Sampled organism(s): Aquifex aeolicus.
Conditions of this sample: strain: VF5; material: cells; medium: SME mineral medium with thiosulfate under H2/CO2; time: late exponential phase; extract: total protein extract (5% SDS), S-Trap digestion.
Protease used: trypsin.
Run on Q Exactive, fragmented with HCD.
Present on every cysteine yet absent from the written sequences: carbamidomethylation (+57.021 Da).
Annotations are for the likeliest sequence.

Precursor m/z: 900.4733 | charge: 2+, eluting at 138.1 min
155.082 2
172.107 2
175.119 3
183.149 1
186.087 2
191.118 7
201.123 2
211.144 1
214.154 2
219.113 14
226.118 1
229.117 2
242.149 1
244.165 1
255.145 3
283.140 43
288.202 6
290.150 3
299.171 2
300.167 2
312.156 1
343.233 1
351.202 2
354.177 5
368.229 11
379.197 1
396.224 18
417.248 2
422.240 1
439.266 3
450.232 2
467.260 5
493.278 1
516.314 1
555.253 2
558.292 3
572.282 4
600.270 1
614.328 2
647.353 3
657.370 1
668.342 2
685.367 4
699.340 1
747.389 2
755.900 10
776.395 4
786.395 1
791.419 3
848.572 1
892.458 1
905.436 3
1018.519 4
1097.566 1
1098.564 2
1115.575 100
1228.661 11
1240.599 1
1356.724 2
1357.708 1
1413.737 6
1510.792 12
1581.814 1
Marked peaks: 175.119 (y1 +R) | 288.202 (y2 +L) | 417.248 (y3 +E) | 516.314 (y4 +V) | 647.353 (y5 +M) | 776.395 (y6 +E) | 905.436 (y7 +E) | 1018.519 (y8 +L) | 1115.575 (y9 +P) | 558.292 (y9^2) | 1228.661 (y10 +I) | 1356.724 (y11 +Q) | 1413.737 (y12 +G) | 1510.792 (y13 +P) | 755.900 (y13^2) | 791.419 (y14^2 +A) | 219.113 (b2 +AF) | 290.150 (b3 +A) | 572.282 (b6 +PGQ) | 685.367 (b7 +I) | 1097.566 (y9-18) | 747.389 (y13-17^2) | 555.253 (b6-17) | 668.342 (b7-17) | 191.118 (a2) | 657.370 (a7) | 155.082 (PG internal) | 183.149 (IP-28 internal) | 186.087 (GQ internal) | 201.123 (VE-28 internal) | 211.144 (IP internal) | 214.154 (QI-28 internal) | 226.118 (APG internal) | 229.117 (VE internal) | 242.149 (QI internal) | 283.140 (PGQ internal) | 299.171 (GQI internal) | 354.177 (APGQ internal) | 396.224 (PGQI internal) | 493.278 (PGQIP internal) | 600.270 (PLEEM internal) | 699.340 (PLEEMV internal)
First choice: AFAPGQIPLEEMVELR
Estimated confidence: very high
Modifications: none
Chemical formula: C81H130N20O24S
Mass error: +1.8 ppm
Explained intensity: 86%
Precursor neutral mass: 1798.932 Da
Residues the ladder does not order: A1-F2